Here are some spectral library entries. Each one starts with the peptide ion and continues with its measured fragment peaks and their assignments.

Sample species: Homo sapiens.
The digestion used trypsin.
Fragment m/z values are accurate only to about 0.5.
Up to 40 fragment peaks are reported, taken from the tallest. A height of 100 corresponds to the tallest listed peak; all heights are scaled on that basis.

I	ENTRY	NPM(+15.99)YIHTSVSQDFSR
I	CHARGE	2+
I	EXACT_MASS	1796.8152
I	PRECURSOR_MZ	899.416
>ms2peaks
1440.9 [11] y12+i
1439.8 [18] y12
1277.8 [8] y11+i
1276.7 [14] y11
1165.6 [7]
1164.7 [23] y10+i
1163.6 [40] y10
1041.7 [6] b9-H2O
1027.6 [14] y9+i
1026.6 [23] y9
926.5 [9] y8+i
925.5 [19] y8
890.7 [17] precursor-H2O^2
882.6 [26]
881.7 [30]
873.7 [11]
868.5 [31]
867.7 [100]
859.6 [17]
858.8 [54]
849.9 [6]
847.1 [32]
843.5 [7]
842.7 [23] y14^2
838.6 [9] y7
837.9 [10]
833.8 [7]
810.8 [9]
795.0 [9]
794.1 [31] y13^2
785.6 [7]
784.9 [6] y13-H2O^2
772.4 [9] b6
762.2 [11]
740.4 [6] y6+i
739.4 [15] y6
720.7 [6] y12^2
635.4 [8] b5
522.3 [8] b4
409.2 [10] y3
ID confidence: almost certain, 99%

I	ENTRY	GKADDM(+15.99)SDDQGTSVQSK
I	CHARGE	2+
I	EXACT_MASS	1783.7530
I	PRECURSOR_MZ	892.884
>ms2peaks
1551.8 [5] b15
1487.7 [5]
1424.6 [5] b14+i
1423.6 [5] b14
1413.7 [6] y13
1299.6 [8] y12+i
1298.6 [13] y12
1234.6 [6]
1151.5 [5] y11
951.4 [20] b9
950.6 [7] y9+i
949.6 [13] y9
884.0 [5] precursor-H2O^2
876.5 [7]
875.5 [34]
874.6 [34]
869.8 [7]
862.0 [7]
861.1 [100]
857.4 [7]
856.5 [5]
853.0 [5]
852.0 [25]
848.5 [5]
843.0 [6]
840.3 [6]
836.4 [6] b8
835.4 [6] y8+i
834.5 [20] y8
829.6 [16]
828.4 [16]
820.1 [8] b16^2
818.6 [5] y8-NH3+i
817.6 [15] y8-NH3
813.1 [6]
706.3 [7] y7
650.4 [7]
487.2 [12] b5
372.1 [6] b4
345.2 [5] y3-NH3
ID confidence: almost certain, 99%